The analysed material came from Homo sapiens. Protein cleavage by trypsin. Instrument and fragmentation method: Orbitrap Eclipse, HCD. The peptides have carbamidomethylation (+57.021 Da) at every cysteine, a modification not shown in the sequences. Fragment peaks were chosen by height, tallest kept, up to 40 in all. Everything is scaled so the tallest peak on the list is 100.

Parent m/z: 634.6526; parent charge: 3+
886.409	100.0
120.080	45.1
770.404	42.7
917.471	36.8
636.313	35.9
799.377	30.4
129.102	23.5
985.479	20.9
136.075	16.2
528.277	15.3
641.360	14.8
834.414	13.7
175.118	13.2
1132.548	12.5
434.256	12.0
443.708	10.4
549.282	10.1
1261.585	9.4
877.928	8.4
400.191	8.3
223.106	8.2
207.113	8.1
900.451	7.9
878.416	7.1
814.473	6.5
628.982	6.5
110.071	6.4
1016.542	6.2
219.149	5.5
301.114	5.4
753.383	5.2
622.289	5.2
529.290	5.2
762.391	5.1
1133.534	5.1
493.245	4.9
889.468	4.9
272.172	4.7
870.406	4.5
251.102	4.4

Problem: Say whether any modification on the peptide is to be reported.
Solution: No, nothing to report.

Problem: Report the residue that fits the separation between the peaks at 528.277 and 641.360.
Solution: Peak-to-peak difference 113.083; matches leucine or isoleucine (L/I), residue mass 113.084.

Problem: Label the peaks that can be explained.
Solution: 886.409 is y7, 120.080 is imm(F), 770.404 is b7, 917.471 is b8, 636.313 is y5, 799.377 is y6, 985.479 is y8, 136.075 is imm(Y), 528.277 is b5, 641.360 is b6, 175.118 is y1, 1132.548 is y9, 434.256 is y3, 443.708 is y7^2, 549.282 is y4, 1261.585 is y10, 400.191 is y6^2, 223.106 is int SY-CO, 900.451 is b8-NH3, 878.416 is y15-H2O^2, 628.982 is p-NH3^3, 1016.542 is b9, 301.114 is int NEG, 753.383 is b7-NH3, 622.289 is y10-H2O^2, 493.245 is y8^2, 251.102 is int SY

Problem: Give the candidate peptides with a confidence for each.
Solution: KNEGVIEFVSYSDMKR [99%]

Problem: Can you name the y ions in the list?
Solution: y1, y3, y4, y5, y6, y7, y8, y9 and y10.